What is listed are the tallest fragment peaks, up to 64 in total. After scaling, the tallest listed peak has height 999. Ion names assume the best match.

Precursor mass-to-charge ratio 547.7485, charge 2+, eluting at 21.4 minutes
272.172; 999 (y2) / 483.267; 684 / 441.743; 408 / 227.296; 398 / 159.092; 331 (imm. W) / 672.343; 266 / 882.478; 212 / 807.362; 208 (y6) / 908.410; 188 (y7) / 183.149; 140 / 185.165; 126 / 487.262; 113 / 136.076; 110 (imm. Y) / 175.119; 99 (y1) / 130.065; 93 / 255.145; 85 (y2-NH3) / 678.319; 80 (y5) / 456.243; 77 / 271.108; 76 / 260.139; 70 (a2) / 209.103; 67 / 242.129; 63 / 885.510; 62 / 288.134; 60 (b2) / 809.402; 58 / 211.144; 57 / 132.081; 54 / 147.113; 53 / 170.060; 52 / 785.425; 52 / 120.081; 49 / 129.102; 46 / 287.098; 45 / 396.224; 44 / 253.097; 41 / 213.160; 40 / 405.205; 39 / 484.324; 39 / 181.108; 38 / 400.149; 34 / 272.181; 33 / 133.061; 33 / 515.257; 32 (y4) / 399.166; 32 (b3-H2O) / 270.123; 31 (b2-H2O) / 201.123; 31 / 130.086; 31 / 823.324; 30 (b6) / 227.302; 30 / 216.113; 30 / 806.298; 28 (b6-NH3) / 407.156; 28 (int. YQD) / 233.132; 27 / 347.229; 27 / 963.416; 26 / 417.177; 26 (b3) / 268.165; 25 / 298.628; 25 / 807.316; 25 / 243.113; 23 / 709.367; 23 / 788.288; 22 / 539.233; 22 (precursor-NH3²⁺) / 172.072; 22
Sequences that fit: {"WTEYQDPR": 0.99}
Modified residues: none | Monoisotopic mass: 1093.4829 Da | Protein: Lactadherin (MFGE8, Q08431) | Location: 330-337 | Residues whose order the peaks leave open: Q5-D6

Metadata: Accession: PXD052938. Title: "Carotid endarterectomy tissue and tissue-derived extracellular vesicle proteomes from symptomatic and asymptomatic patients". Species: Homo sapiens. Protease used: trypsin. Data were collected with HCD fragmentation on Orbitrap Exploris 480.